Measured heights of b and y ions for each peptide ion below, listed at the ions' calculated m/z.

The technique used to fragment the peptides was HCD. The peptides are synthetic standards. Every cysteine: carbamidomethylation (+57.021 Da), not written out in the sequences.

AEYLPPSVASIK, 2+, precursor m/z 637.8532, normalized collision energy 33
147.113 / 2 = y1
201.087 / 35 = b2
347.229 / 2 = y3
351.213 / 2 = y7^2
364.150 / 42 = b3
399.740 / 25 = y8^2
418.266 / 4 = y4
477.234 / 1 = b4
517.334 / 1 = y5
604.366 / 3 = y6
701.419 / 13 = y7
798.472 / 100 = y8
911.556 / 6 = y9
1074.619 / 3 = y10

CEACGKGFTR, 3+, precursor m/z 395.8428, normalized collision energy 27
175.119 / 9 = y1
276.167 / 8 = y2
290.081 / 11 = b2
304.679 / 4 = y5^2
333.190 / 17 = y6^2
361.118 / 6 = b3
413.205 / 60 = y7^2
423.235 / 8 = y3
448.724 / 100 = y8^2
480.257 / 71 = y4
513.245 / 37 = y9^2
608.352 / 8 = y5
665.373 / 33 = y6
825.404 / 4 = y7

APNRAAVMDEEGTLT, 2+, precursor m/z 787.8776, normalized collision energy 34
120.066 / 11 = y1
169.097 / 4 = b2
233.150 / 34 = y2
340.696 / 6 = b7^2
439.241 / 16 = b4
463.729 / 33 = b9^2
510.278 / 22 = b5
528.251 / 23 = b10^2
581.315 / 44 = b6
592.772 / 9 = b11^2
621.283 / 6 = b12^2
649.304 / 4 = y6
680.384 / 81 = b7
811.424 / 54 = b8
926.451 / 100 = b9
1055.494 / 56 = b10
1184.536 / 33 = b11
1241.558 / 31 = b12
1342.606 / 23 = b13

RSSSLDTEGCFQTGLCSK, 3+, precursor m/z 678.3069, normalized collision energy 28
147.113 / 28 = y1
234.145 / 18 = y2
374.185 / 8 = b7^2
394.175 / 35 = y3
438.707 / 9 = b8^2
467.217 / 9 = b9^2
507.260 / 8 = y4
531.289 / 29 = b5
550.747 / 6 = y9^2
564.281 / 53 = y5
646.315 / 100 = b6
665.329 / 76 = y6
735.320 / 9 = b13^2
747.363 / 32 = b7
793.387 / 42 = y7
876.406 / 42 = b8
933.427 / 40 = b9
940.456 / 41 = y8
1093.458 / 42 = b10
1100.486 / 10 = y9
1157.508 / 22 = y10
1240.526 / 11 = b11
1368.585 / 6 = b12